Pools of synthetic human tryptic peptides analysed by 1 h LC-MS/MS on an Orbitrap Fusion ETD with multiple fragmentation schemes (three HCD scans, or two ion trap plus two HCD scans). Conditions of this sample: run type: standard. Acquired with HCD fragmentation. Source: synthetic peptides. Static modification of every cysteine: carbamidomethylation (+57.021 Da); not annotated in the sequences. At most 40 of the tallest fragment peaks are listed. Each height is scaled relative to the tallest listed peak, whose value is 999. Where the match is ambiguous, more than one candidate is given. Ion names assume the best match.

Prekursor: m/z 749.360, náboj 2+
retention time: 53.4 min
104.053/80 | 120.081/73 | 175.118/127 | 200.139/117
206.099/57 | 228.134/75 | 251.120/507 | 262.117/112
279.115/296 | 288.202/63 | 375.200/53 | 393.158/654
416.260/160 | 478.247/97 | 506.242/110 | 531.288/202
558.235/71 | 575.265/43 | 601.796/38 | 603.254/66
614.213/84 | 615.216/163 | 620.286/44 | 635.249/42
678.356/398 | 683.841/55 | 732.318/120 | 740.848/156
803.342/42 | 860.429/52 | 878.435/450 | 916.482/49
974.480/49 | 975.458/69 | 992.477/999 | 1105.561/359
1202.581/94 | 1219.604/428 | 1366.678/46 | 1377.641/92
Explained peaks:
992.48  y8
393.16  b3
251.12  a2
878.44  y7
1219.60  y10
678.36  y5
1105.56  y9
279.12  b2
531.29  y4
416.26  y3
740.85  prec-NH3^2
175.12  y1
200.14  NL-CO internal
262.12  FN internal
506.24  b4
478.25  a4
1202.58  y10-NH3
104.05  M immonium
228.13  NL internal
120.08  F immonium
975.46  y8-NH3
603.25  b5-NH3
288.20  y2
683.84  y11^2
375.20  y6^2
860.43  y7-H2O
1366.68  y11
620.29  b5
803.34  b7-NH3
601.80  y10-NH3^2
Likeliest peptide: MFNLNEAFDQLR
Reliability: confident, 99%
Also possible: none found
Modified residues: none | Theoretical neutral mass: 1496.7082 Da | Share of listed intensity explained: 89% | Cleavages seen: 11 of 11 | Precursor neutral mass: 1496.705 Da | Order not shown by the fragments: none